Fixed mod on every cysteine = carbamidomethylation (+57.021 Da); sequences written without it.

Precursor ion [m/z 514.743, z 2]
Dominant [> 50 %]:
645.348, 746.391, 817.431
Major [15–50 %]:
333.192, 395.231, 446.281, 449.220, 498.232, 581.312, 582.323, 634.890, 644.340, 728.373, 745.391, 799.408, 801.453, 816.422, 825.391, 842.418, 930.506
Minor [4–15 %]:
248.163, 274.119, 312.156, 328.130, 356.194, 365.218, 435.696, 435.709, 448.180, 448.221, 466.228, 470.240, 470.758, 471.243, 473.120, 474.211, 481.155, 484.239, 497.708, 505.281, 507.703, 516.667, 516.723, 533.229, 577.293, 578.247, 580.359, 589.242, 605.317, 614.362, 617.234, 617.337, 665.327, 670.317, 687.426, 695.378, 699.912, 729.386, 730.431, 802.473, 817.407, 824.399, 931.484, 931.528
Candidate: DANFWFTK (confident)
Modified residues: none | Matched intensity: 20% | Precursor neutral mass: 1027.471 Da
Peak assignments:
ion	m/z
y2	248.163
y3	395.231
y4	581.312
y5	728.373
y6	842.418
b4	448.180
y6-H2O	824.399
y6-NH3	825.391
y7-H2O++	448.221
b5-NH3	617.234

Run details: The sample originates from Adineta vaga. Recorded for this sample: material: whole animal soluble protein extract. The enzyme used for digestion was trypsin. Instrument: timsTOF Pro.